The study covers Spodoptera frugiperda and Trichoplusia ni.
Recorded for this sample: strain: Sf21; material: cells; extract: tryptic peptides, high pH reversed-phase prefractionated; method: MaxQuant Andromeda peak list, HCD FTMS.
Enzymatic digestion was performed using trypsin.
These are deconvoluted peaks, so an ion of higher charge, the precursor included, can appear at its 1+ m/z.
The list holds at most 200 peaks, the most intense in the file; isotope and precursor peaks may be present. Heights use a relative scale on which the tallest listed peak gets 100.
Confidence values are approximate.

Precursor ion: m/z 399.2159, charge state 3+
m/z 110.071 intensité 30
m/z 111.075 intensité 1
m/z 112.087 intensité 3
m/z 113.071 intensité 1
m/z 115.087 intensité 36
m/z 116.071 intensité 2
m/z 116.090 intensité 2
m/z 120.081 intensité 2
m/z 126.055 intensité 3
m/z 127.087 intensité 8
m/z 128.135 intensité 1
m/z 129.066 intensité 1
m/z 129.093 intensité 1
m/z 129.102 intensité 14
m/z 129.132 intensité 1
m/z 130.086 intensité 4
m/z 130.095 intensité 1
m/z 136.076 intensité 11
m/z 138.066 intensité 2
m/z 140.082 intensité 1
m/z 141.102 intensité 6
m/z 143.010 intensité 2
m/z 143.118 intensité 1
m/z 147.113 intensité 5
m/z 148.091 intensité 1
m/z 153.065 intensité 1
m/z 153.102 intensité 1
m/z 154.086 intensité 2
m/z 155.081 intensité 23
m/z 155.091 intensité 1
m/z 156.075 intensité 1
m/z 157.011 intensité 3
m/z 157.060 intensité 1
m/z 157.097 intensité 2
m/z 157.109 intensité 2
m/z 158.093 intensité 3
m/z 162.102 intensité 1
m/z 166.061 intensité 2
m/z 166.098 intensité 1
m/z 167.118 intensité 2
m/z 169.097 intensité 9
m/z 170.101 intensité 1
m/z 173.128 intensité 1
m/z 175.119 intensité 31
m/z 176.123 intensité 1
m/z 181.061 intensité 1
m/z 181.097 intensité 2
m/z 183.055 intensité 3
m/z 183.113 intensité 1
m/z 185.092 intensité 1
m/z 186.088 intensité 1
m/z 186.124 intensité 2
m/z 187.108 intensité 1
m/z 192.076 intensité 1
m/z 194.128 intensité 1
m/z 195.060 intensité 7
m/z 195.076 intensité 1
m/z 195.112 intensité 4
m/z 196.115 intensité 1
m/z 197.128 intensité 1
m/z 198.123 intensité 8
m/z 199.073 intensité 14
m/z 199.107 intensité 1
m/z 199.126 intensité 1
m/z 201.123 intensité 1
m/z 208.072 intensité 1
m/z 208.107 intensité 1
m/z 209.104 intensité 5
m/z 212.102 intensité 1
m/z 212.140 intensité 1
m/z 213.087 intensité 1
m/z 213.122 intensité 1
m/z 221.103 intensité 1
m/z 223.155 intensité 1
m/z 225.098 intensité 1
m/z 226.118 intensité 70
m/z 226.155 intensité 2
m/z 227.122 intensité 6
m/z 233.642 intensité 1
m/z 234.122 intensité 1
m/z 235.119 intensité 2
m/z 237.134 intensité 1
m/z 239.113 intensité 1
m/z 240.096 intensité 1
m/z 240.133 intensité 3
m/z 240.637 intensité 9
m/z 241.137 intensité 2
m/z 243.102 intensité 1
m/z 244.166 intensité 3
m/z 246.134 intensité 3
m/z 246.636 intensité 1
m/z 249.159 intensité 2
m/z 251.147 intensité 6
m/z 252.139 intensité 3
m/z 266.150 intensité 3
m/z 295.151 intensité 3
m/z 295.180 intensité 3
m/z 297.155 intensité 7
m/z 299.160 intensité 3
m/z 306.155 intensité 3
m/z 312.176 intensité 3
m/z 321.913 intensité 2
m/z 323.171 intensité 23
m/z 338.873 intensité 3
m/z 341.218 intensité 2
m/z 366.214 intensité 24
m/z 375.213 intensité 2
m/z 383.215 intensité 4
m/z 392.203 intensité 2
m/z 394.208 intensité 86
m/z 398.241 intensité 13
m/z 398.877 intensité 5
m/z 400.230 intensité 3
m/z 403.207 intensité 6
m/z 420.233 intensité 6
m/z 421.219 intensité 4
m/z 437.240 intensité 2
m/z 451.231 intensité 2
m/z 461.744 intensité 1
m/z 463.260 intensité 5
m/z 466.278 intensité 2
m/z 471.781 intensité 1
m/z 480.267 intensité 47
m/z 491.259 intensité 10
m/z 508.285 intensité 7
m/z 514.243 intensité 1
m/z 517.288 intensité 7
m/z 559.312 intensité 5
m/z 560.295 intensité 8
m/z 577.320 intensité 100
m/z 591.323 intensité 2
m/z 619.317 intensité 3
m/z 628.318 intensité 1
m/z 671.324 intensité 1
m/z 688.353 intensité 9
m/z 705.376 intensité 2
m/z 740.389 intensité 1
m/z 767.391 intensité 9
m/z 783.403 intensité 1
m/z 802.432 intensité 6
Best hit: PGAPAPQPPAHR (confidence 0.99)
Modified residues: none; Elemental formula: C53H82N18O14; Cleavages seen: 10 of 11
Matched peaks: imm. H (110.07); imm. H iso1 (111.08); imm. R-NH3 (112.09); a2 (127.09); int. GA (129.07); int. AP-CO (141.10); b2 (155.08); y1-H2O (157.11); y1-NH3 (158.09); int. PP-CO (167.12); int. AP (169.10); int. AP iso1 (170.10); y1 (175.12); y1 iso1 (176.12); int. PP (195.11); int. PP iso1 (196.12); a3 (198.12); a3 iso1 (199.13); b3-H2O (208.11); int. AH (209.10); b3 (226.12); b3 iso1 (227.12); int. APA (240.13); y4++ (240.64); y4++ iso1 (241.14); int. PAP (266.15); y2-NH3 (295.15); int. APQ (297.16); int. PAH (306.16); y2 (312.18); b4 (323.17); a5 (366.21); y3 (383.22); b5 (394.21); int. PPAH (403.21); y8++ (437.24); y4 (480.27); b6 (491.26); y5-NH3 (560.30); y5 (577.32); a7 (591.32); b7 (619.32); int. PQPPAH (628.32); y6-NH3 (688.35); y6 (705.38); y7 (802.43)